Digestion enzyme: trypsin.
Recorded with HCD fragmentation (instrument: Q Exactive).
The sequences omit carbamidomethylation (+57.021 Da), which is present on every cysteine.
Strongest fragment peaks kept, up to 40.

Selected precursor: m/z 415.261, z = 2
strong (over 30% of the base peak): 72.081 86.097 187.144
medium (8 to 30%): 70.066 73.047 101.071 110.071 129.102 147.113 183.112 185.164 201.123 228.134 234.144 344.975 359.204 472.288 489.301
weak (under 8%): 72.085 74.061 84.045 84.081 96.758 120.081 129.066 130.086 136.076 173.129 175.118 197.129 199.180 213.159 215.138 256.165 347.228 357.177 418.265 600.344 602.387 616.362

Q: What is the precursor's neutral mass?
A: In daltons, 828.507, from (m/z − 1.00728) × 2.

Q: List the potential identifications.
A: AGVIAALSK
Certainty: almost certain, 99%

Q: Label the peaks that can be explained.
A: {"Imm-V": 72.081, "Imm-K-NH3": 84.081, "Imm-L/I": 86.097, "a2": 101.071, "b2": 129.066, "y1-H2O": 129.102, "y1-NH3": 130.086, "y1": 147.113, "int VI-CO": 185.164, "y4-NH3++": 201.123, "int VI": 213.159, "b3": 228.134, "y2": 234.144, "int IAA": 256.165, "y3": 347.228, "y4": 418.265, "y5": 489.301, "y6": 602.387}

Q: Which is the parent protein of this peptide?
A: Acyl-CoA dehydrogenase family member 11 (TRIADDRAFT_22230, B3RRY6, Trichoplax adhaerens), residues 349 to 357.

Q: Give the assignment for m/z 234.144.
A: What appears at m/z 234.144 is y2, namely the last 2 residues (SK), charge 1+.

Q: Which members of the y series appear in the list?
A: y1, y2, y3, y4, y5 and y6.

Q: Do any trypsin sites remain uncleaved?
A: No missed sites.